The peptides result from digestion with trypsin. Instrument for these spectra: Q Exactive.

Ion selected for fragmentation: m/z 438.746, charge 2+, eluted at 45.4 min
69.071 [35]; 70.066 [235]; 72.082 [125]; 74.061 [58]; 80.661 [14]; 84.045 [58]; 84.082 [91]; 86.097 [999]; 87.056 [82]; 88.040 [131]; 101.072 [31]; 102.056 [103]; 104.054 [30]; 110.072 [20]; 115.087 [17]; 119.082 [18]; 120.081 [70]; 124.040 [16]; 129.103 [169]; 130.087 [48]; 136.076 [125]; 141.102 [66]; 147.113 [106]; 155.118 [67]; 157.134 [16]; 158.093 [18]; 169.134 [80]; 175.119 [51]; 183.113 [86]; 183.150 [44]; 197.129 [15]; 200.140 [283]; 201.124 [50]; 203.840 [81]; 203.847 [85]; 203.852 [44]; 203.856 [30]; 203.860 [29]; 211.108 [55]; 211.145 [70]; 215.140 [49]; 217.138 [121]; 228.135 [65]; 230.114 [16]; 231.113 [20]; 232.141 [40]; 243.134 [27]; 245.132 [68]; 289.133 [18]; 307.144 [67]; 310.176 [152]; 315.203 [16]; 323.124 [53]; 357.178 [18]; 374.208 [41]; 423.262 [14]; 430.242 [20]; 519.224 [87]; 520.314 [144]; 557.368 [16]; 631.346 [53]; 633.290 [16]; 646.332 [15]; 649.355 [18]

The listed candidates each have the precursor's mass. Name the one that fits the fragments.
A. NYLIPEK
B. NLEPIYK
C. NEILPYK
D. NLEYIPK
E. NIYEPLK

Best fit: B
Series b and y, matched ions: 1 for A, 7 for B, 4 for C, 5 for D and 3 for E.

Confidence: 98%
Annotated peaks:
  86.097 immonium L/I
  200.140 a2
  70.066 immonium P
  129.103 y1-18
  310.176 y2
  520.314 y4
  136.076 immonium Y
  147.113 y1
  102.056 immonium E
  84.082 immonium K-17
  87.056 a1
  211.145 int PI
  228.135 b2
  84.045 immonium E-18
  211.108 b2-17
  631.346 y5-18
  215.140 int LE-28
  130.087 y1-17
  183.150 int PI-28
  374.208 int PIY
  243.134 int LE
  649.355 y5
  357.178 b3
  423.262 y3